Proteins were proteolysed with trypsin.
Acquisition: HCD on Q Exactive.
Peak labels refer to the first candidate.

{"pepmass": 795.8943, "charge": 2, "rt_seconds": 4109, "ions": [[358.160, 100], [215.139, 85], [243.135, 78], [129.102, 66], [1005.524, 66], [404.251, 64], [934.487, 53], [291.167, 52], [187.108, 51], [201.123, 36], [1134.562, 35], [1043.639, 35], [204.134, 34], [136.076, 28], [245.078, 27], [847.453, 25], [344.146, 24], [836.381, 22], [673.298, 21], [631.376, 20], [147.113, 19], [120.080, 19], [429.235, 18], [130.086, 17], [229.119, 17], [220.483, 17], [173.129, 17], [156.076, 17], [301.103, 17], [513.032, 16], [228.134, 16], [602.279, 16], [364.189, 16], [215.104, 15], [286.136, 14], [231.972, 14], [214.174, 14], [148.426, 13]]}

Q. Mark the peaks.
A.
mz,ion
147.113,y1
204.134,y2
291.167,y3
404.251,y4
631.376,y6
847.453,y8
934.487,y9
1005.524,y10
1134.562,y11
243.135,b2
358.160,b3
129.102,y1-H2O
130.086,y1-NH3
187.108,y2-NH3
215.139,a2
173.129,int(IS-CO)
201.123,int(IS)
215.104,int(DV)
228.134,int(NI)
229.119,int(VE)
245.078,int(ED)
344.146,int(EDV)

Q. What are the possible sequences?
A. IEDVEASSENIISGK (99%)

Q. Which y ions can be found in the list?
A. y1, y2, y3, y4, y6, y8, y9, y10 and y11.

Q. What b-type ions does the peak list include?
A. b2 and b3.

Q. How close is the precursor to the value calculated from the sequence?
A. Calculated m/z 795.8965 implies an error of -2.8 ppm.